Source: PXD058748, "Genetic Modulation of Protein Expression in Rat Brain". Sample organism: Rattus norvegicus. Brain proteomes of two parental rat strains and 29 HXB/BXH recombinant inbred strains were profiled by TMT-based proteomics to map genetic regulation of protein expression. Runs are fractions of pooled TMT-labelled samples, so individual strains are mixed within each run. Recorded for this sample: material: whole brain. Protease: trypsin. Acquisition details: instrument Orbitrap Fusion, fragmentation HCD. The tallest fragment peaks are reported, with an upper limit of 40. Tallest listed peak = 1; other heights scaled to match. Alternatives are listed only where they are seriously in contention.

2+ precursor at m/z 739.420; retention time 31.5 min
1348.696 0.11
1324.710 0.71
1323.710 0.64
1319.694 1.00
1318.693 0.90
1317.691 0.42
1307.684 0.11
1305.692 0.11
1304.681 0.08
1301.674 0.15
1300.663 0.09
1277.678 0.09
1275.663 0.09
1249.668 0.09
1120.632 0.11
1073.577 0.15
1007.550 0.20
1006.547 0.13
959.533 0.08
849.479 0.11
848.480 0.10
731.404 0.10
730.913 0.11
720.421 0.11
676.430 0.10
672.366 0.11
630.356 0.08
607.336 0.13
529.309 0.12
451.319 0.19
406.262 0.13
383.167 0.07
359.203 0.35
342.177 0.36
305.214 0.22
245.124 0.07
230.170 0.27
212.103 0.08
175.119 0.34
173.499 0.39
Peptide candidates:
#1 (+304.21)-TNSLQTGIPSR [almost certain, 99%]
Chemical formula: C56[13C]7H109N17[15N]2O21 | Bonds covered: 8 of 10 | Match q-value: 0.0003 | Residues whose order the peaks leave open: N2-S3, P9-S10
Ions assigned: [(342.177, "y3-NH3"), (359.203, "y3"), (175.119, "y1"), (305.214, "intact tag"), (1006.547, "b7"), (607.336, "b3"), (406.262, "b1"), (529.309, "y5"), (720.421, "b4"), (849.479, "b5 iso1"), (848.480, "b5"), (630.356, "y6"), (245.124, "y2-NH3")]